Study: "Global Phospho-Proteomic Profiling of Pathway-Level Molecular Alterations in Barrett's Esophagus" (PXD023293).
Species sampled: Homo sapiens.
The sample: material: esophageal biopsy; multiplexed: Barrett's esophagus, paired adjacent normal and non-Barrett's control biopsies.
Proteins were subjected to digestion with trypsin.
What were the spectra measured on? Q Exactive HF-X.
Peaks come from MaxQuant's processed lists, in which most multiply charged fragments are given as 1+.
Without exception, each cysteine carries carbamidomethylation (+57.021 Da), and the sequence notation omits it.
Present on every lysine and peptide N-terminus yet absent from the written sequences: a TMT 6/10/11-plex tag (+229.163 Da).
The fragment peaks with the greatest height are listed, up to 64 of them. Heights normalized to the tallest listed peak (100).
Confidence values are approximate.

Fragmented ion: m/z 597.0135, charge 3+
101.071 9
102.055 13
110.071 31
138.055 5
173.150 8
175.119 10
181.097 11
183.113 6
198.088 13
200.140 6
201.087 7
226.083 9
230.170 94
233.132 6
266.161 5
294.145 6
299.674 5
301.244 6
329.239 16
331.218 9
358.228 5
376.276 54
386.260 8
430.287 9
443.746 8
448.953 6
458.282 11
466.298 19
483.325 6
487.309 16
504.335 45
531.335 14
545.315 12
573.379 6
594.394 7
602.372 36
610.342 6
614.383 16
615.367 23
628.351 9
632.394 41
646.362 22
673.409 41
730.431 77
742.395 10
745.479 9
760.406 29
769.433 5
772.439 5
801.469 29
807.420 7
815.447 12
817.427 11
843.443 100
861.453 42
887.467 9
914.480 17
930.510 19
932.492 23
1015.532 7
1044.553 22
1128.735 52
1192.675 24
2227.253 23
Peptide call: TVTAAGAENIQQK
Confidence: 99%
Other candidates: none
Modified residues: only the fixed ones
Molecular formula: C71[13C]8H135N19[15N]2O25
Calculated monoisotopic mass: 1788.0147 Da
Backbone bonds with an ion: 12 of 12
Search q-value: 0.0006
Species: Homo sapiens
Residues whose order the peaks leave open: none
Fragment ions: 376.28 = y(1); 504.34 = y(2); 632.39 = y(3); 745.48 = y(4); 331.22 = b(1); 430.29 = b(2); 531.34 = b(3); 602.37 = b(4); 673.41 = b(5); 730.43 = b(6); 801.47 = b(7); 930.51 = b(8); 1044.55 = b(9); 487.31 = y(2)-NH3; 614.38 = y(3)-H2O; 615.37 = y(3)-NH3; 101.07 = imm Q; 102.06 = imm E; 230.17 = intact tag